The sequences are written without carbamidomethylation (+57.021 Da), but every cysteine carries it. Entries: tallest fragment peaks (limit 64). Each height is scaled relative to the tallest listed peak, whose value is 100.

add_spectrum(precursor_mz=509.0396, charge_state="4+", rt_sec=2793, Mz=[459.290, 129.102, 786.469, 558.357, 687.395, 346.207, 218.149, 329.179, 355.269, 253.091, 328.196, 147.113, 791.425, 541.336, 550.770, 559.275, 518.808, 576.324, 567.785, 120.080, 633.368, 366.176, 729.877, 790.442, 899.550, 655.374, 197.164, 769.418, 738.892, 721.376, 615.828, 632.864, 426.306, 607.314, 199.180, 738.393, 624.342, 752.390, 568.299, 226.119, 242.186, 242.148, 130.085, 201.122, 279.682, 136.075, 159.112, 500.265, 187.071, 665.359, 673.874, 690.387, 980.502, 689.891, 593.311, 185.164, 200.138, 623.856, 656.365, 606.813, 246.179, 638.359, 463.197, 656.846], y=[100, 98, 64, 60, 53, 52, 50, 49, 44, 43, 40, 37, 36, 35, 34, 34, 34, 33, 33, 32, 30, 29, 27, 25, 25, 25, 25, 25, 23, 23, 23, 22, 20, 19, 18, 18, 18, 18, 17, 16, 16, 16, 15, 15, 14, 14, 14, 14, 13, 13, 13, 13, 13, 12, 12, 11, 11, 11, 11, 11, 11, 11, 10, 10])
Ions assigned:
129.102	y1-H2O
130.085	y1-NH3
147.113	y1
187.071	int. AD
200.138	y2-H2O
201.122	y2-NH3
218.149	y2
242.148	int. IQ
242.186	b2
253.091	int. DH
279.682	y5++
328.196	b6++
329.179	y3-NH3
346.207	y3
355.269	b3
366.176	int. LDH
426.306	b4
459.290	y4
518.808	y9++
541.336	b5
558.357	y5
559.275	b10-NH3++
576.324	y10++
615.828	b11-NH3++
623.856	y11-H2O++
624.342	b11++
632.864	y11++
633.368	y11++ isotope
638.359	b6-NH3
655.374	b6
665.359	b12-NH3++
673.874	b12++
687.395	y6
689.891	y12++
690.387	y12++ isotope
729.877	b13-NH3++
738.393	b13++
738.892	b13++ isotope
752.390	b7-NH3
769.418	b7
786.469	y7
899.550	y8
980.502	b9-NH3
Best match: KIIADNNLDHIVEVIQAK (confident)
Calculated mass: 2032.1317 Da
Mass error: -1.2 ppm
Explained intensity: 77%
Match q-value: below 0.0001
Source protein: Protein arginine N-methyltransferase 1 (prmt-1, Q9U2X0)
Protein positions: 102-119
Order not shown by the fragments: K1-I2

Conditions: Taxon: Caenorhabditis elegans. Sample conditions: material: embryos; treatment: heat stress (26 °C); extract: GFP-Trap immunoprecipitation. enzyme=trypsin. Fragmentation by HCD; spectra measured on Orbitrap Exploris 480.